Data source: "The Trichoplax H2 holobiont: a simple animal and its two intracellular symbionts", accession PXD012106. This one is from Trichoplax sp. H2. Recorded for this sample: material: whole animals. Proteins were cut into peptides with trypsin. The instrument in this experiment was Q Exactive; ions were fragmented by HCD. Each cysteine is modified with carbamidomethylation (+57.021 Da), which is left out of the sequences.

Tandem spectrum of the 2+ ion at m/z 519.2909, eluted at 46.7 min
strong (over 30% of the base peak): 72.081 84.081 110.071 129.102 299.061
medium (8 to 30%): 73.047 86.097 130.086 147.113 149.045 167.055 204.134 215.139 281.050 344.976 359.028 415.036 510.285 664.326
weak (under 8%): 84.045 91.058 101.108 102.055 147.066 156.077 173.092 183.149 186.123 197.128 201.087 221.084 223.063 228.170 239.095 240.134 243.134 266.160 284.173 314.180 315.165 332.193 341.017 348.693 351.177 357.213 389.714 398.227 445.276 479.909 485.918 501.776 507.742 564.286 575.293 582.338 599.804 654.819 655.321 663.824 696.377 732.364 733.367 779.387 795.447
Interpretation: EIVNHIQGK
Confidence in the match: 99%
PTMs: none | Monoisotopic mass: 1036.5665 Da | Precursor error: +0.7 ppm | Intensity explained: 53% | Bond coverage: 7 of 8 | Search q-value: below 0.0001
Identified fragments:
72.081 imm V
84.045 imm E-H2O
84.081 imm K-NH3
86.097 imm L/I
101.108 imm K
102.055 a1
110.071 imm H
129.102 y1-H2O
130.086 y1-NH3
147.113 y1
186.123 y2-H2O
204.134 y2
215.139 a2
243.134 b2
314.180 y3-H2O
315.165 y3-NH3
332.193 y3
348.693 y6 2+
351.177 VNH internal
389.714 y7-NH3 2+
398.227 y7 2+
445.276 y4
510.285 precursor-H2O 2+
575.293 b5-H2O
582.338 y5
696.377 y6
795.447 y7